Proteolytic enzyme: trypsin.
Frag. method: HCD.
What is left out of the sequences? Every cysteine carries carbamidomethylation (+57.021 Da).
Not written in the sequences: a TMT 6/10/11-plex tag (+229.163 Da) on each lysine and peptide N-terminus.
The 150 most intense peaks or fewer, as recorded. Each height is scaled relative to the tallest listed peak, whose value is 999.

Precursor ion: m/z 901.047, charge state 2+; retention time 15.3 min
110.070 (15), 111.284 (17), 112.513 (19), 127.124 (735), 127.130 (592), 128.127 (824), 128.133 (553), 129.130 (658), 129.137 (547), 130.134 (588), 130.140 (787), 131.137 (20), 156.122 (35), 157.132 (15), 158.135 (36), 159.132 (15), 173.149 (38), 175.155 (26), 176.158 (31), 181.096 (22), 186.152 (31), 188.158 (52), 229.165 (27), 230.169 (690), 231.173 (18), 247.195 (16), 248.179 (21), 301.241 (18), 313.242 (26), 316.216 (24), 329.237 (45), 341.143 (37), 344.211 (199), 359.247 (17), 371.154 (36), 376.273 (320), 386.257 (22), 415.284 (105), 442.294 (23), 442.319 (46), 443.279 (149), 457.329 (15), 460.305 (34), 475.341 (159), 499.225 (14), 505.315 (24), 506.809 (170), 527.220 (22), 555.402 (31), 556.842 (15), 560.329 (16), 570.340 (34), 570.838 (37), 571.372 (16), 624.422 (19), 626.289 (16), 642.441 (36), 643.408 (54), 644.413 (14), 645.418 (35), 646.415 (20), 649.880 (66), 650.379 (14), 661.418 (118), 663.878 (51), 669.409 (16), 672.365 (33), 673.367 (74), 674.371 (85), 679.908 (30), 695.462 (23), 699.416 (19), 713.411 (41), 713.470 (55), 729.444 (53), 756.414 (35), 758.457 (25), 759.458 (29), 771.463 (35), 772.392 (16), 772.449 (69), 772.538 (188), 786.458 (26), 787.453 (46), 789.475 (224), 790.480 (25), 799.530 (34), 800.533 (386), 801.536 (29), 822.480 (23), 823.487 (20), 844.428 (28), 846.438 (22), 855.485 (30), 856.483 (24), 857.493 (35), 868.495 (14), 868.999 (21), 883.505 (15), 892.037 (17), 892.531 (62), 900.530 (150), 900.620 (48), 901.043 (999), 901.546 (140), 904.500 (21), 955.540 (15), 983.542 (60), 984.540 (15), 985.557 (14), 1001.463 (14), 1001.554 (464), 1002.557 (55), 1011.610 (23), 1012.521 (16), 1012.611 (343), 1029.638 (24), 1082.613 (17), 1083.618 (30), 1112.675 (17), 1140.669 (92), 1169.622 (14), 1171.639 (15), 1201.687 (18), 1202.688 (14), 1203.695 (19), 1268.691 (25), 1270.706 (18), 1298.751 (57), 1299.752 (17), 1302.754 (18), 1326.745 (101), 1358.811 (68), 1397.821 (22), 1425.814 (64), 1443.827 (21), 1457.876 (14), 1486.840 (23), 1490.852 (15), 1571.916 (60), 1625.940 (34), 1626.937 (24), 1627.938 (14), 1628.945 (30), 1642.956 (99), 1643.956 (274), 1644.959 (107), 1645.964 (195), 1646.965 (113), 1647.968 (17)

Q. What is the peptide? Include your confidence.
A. NVKPDQWVK, probability 99%

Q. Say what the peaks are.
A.
* 127.12 = reporter ion
* 127.13 = reporter ion
* 128.13 = reporter ion
* 128.13 = reporter ion
* 129.13 = reporter ion
* 129.14 = reporter ion
* 130.13 = reporter ion
* 130.14 = reporter ion
* 131.14 = reporter ion
* 230.17 = whole tag
* 231.17 = whole tag M+1
* 316.22 = a1
* 341.14 = int(PDQ)
* 344.21 = b1
* 359.25 = y1-NH3
* 376.27 = y1
* 415.28 = a2
* 443.28 = b2
* 457.33 = y2-H2O
* 475.34 = y2
* 506.81 = b5++
* 527.22 = int(PDQW)
* 570.34 = int(KPD)
* 570.84 = b6++
* 626.29 = int(PDQWV)
* 643.41 = y3-H2O
* 644.41 = y3-H2O M+1
* 661.42 = y3
* 663.88 = b7++
* 669.41 = int(VKPD)
* 679.91 = y7++
* 713.41 = b8++
* 729.44 = y8++
* 771.46 = y4-H2O
* 772.45 = y4-NH3
* 772.54 = a3
* 789.48 = y4
* 790.48 = y4 M+1
* 800.53 = b3
* 801.54 = b3 M+1
* 892.04 = precursor-H2O++
* 892.53 = precursor-NH3++
* 901.04 = precursor++
* 901.55 = precursor++ M+1
* 904.50 = y5
* 983.54 = y6-H2O
* 984.54 = y6-H2O M+1
* 1001.55 = y6
* 1002.56 = y6 M+1
* 1012.61 = b5
* 1112.68 = a6
* 1140.67 = b6
* 1298.75 = a7
* 1299.75 = a7 M+1
* 1326.75 = b7
* 1358.81 = y7
* 1397.82 = a8
* 1425.81 = b8
* 1457.88 = y8

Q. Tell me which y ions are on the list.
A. y1, y2, y3, y4, y5, y6, y7 and y8.

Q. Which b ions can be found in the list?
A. b1, b2, b3, b5, b6, b7 and b8.

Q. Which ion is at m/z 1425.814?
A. The ion at m/z 1425.814 is b8, corresponding to the first 8 residues (NVKPDQWV), charge 1+.

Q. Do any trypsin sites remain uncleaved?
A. The peptide contains none.